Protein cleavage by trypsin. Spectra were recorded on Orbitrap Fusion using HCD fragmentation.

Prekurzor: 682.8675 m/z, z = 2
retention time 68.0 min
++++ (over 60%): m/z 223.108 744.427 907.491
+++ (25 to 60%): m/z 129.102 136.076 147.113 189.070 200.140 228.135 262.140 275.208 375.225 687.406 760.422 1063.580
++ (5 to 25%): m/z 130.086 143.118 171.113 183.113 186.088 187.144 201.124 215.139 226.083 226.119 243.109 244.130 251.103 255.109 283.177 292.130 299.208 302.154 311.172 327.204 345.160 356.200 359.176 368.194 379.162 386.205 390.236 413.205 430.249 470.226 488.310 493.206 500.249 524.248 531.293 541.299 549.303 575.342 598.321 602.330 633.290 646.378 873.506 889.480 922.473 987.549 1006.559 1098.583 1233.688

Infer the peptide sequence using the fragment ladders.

Given a precursor m/z of 682.8675 and a charge of 2+, the neutral mass equals 1363.720 Da.

Reading the y ions from the C-terminus, with water plus a proton (19.018) as the start:
y1 147.113: +128.095 = K
y2 275.208: +128.095 = K
y3 390.236: +115.028 = D
y? 687.406: +297.170 = a gap of unknown composition
y? 744.427: +57.021 = G
y? 907.491: +163.064 = Y
y? 1006.559: +99.068 = V
y? 1063.580: +57.021 = G
y? 1233.688: +170.108 = a gap that fits A + V, or G + L/I (order open)
Delta mass, final y ion to intact peptide (MH+): 131.04 = M

We read the b series from the N-terminus, starting from a proton (1.007):
b2 189.070: +188.063 = a gap that fits G + M, or S + T (order open)
b3 302.154: +113.084 = L/I
b4 359.176: +57.022 = G

Across the two ladders, b 189.070 to the complement of y 1233.688: 57.02 = G

Sequence with mass gaps: MGLGVYG[gap 297.170]DKK. Leu and Ile weigh the same, so both are written L.

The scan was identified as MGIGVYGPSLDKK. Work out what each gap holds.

- PSL: calculated 297.169, observed 297.170
Its calculated mass is 1363.717 Da, and the precursor gives 1363.720.

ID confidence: confident, 99%
Explained peaks: 129.102: y1-H2O | 130.086: y1-NH3 | 136.076: immonium Y | 147.113: y1 | 189.070: b2 | 228.135: internal GIG | 275.208: y2 | 302.154: b3 | 327.204: internal GIGV | 359.176: b4 | 390.236: y3 | 413.205: internal PSLD | 541.299: internal PSLDK | 687.406: y6 | 744.427: y7 | 889.480: y8-H2O | 907.491: y8 | 1006.559: y9 | 1063.580: y10 | 1233.688: y12
Likely also present: SYQNINASIIDK (2+, m/z 683.36): 251.103: b2 | 262.140: y2 | 375.225: y3 | 379.162: b3 | 488.310: y4 | 493.206: b4 | 575.342: y5 | 646.378: y6 | 760.422: y7 | 873.506: y8 | 987.549: y9